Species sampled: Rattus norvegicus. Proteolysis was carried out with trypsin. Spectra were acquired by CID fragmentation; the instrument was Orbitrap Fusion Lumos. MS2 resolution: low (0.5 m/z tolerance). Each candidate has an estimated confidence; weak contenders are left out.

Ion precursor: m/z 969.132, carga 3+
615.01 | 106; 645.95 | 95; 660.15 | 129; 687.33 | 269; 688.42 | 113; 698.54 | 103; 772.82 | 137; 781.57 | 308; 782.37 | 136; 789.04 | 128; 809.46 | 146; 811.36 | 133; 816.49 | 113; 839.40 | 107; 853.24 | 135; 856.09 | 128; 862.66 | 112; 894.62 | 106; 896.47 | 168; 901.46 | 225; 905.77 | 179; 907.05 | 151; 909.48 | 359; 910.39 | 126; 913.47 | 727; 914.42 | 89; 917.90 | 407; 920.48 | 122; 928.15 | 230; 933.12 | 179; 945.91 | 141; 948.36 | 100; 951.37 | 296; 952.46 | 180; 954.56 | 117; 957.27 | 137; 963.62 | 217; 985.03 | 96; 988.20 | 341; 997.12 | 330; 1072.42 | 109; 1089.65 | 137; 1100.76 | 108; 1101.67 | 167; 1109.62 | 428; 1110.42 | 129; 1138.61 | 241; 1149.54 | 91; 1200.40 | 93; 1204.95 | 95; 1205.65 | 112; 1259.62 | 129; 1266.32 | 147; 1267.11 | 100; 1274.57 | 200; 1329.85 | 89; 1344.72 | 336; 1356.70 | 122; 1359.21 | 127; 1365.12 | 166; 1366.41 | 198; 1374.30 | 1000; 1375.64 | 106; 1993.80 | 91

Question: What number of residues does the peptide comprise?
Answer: The peptide is 23 residues long.

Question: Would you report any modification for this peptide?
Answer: Yes, it has a TMT 6/10/11-plex tag on the N-terminus and a TMT 6/10/11-plex tag on K8.

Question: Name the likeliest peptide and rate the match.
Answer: [TMT6plex]-QNSESGEK[TMT6plex]NEGSESAPEGQAQQR
ID confidence: 0.99

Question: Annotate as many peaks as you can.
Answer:
913.47 → y(8)
1109.62 → y(19)^2+
917.90 → b(13)^2+
988.20 → b(15)-H2O^2+
1344.72 → y(13)
997.12 → b(15)^2+
781.57 → b(10)^2+
687.33 → y(6)
1138.61 → b(18)^2+
1274.57 → y(22)^2+
1366.41 → b(22)^2+
896.47 → y(8)-NH3
660.15 → b(8)^2+
816.49 → y(7)
1200.40 → y(11)
914.42 → y(8) isotope